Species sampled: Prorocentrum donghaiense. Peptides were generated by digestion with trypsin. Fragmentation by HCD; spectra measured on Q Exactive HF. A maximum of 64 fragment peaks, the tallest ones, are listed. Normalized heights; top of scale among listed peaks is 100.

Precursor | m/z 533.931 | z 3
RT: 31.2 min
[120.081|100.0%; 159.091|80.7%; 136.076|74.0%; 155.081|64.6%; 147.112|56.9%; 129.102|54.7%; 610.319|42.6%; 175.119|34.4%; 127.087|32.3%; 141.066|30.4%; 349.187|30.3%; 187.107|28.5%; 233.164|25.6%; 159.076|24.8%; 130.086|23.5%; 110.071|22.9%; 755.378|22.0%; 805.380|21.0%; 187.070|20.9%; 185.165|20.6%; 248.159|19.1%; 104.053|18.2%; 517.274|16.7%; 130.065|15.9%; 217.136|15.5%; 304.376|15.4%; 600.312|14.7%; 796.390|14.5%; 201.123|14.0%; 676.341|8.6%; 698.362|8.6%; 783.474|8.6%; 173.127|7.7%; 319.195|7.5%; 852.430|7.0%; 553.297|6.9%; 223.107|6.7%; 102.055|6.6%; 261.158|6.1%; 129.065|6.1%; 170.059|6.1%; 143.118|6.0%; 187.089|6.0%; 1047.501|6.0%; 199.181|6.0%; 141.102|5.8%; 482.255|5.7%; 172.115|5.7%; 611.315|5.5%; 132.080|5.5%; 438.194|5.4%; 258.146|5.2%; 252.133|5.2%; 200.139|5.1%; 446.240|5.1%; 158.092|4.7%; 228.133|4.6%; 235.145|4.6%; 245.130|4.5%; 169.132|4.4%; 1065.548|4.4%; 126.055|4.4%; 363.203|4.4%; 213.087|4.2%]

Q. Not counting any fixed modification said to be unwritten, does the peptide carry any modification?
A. The answer is no.

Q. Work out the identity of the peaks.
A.
147.112,y1 +K
248.159,y2 +T
319.195,y3 +A
482.255,y4 +Y
553.297,y5 +A
610.319,y6 +G
796.390,y7 +W
1065.548,y10 +PAT
187.070,b2 +AD
438.194,b5 +PGP
1047.501,b11
129.102,y1-H2O
130.086,y1-NH3
698.362,y14-H2O²⁺
159.076,a2
252.133,internal-PGP
349.187,internal-PGPP
363.203,internal-PPPA
446.240,internal-PGPPP
517.274,internal-PGPPPA
136.076,immonium Y
159.091,immonium W

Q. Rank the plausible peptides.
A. ADPGPPPATWGAYATK
Conf.: 0.99

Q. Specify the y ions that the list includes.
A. y1, y2, y3, y4, y5, y6, y7 and y10.

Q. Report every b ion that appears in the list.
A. b2, b5 and b11.

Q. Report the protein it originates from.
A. C3H1-type domain-containing protein (PCOR1329_LOCUS59552, A0ABN9VP21, Prorocentrum cordatum), residues 348 to 363.

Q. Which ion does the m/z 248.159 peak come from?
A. Assignment for m/z 248.159: y2, i.e. the last 2 residues (TK), charge 1+.